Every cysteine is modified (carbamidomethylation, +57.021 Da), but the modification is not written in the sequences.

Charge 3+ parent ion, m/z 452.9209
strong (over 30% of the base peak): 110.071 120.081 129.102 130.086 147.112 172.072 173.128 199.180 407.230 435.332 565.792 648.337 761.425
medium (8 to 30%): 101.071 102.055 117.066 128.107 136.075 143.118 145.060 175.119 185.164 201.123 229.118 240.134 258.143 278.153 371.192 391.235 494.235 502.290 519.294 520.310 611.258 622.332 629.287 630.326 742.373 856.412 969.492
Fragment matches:
y1 +K: 147.112
y4 +LNQ: 502.290
y9++: 565.792
y10++ +I: 622.332
y1-H2O: 129.102
y1-NH3: 130.086
y2-NH3: 258.143
a2: 199.180
immonium Q: 101.071
immonium E: 102.055
Match: IIDEIRDLNQK
Assignment confidence: probable
Molecular formula: C58H101N17O20
Error: -0.0 ppm
Intensity explained: 37%
Cleavages seen: 4 of 10
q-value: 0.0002
Observed mass: 1355.741 Da
Residues the ladder does not order: D3-D7, L8-Q10

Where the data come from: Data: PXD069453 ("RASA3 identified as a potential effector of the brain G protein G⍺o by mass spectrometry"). Taxon: Mus musculus. Conditions of this sample: material: whole brain lysate immunoprecipitate; treatment: anti-Gαo IP, GTPγS; dose: 100 µM nucleotide; extract: gel plug in-gel tryptic digest. The digest was prepared with trypsin. MS instrument: Q Exactive Plus | fragmentation: HCD.